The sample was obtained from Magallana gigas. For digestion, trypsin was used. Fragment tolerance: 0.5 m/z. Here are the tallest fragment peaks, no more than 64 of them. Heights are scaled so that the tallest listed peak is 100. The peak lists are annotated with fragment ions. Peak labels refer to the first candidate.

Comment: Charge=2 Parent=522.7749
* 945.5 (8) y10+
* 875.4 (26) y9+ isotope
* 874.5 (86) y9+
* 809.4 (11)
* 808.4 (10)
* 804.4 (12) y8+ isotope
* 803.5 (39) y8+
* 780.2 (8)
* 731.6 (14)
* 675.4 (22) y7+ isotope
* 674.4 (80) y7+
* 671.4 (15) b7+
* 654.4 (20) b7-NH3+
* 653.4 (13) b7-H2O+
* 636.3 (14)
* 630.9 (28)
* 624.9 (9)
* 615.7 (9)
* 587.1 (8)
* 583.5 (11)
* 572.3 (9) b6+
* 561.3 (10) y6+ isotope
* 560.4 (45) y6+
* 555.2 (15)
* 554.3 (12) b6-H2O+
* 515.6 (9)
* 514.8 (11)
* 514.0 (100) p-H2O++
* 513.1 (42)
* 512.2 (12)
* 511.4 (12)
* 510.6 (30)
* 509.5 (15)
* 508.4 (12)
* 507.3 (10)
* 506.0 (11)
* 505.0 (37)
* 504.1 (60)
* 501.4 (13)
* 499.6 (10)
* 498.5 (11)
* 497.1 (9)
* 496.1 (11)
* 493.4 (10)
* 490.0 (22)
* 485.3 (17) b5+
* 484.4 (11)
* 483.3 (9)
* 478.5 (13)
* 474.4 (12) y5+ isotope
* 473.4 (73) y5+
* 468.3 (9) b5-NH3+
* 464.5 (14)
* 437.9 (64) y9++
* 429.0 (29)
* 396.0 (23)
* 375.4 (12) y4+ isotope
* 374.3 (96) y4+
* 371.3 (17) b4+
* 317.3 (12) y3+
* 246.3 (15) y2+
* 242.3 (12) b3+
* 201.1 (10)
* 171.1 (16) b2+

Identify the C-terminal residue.
Arginine, written R.

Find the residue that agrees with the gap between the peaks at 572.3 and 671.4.
The two peaks differ by 99.1; this matches valine (V), residue mass 99.1.

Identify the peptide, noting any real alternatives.
VAAENSVGAAR
Certainty: 0.99

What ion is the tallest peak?
At m/z 514.0: p-H2O++, corresponding to the whole peptide after loss of water.

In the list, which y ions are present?
y2, y3, y4, y5, y6, y7, y8, y9 and y10.

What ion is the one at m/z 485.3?
The ion b5+ gives the peak at m/z 485.3; it corresponds to the first 5 residues (VAAEN), charge 1+.

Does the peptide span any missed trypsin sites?
The peptide contains none.